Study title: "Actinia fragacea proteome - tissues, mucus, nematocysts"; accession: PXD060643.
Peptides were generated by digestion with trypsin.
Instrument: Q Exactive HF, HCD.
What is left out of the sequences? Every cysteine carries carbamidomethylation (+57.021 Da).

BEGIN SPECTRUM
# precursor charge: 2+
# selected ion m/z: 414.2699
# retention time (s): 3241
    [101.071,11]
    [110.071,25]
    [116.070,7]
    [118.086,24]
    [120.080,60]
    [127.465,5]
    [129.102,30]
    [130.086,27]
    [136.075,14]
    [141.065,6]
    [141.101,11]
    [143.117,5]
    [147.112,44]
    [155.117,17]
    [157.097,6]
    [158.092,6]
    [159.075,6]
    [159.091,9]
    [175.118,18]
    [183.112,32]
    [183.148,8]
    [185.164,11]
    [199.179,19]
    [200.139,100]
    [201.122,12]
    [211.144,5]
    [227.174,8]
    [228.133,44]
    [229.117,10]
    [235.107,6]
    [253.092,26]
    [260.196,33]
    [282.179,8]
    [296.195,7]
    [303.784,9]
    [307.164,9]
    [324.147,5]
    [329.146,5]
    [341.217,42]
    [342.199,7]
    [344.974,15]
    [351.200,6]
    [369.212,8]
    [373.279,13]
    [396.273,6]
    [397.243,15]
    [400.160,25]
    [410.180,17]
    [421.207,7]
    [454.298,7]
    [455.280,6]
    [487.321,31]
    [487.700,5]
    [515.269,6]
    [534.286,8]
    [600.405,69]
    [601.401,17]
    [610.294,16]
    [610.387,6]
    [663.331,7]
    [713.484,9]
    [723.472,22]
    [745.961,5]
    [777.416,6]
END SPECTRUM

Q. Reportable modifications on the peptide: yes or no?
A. Nope.

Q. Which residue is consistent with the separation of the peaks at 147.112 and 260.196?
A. That is a gap of 113.084, so it matches leucine or isoleucine (L/I) (residue mass 113.084).

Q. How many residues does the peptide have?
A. The peptide has 7 residues.

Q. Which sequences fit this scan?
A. NLLNLLK - 99%

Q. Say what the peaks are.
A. y1 147.11, y2 260.20, y3 373.28, y4 487.32, y5 600.41, y6 713.48, b2 228.13, b3 341.22, y1-H2O 129.10, y1-NH3 130.09, a2 200.14, int. LLNL 454.30

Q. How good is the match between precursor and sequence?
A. Computed m/z 414.2711, giving -2.9 ppm error.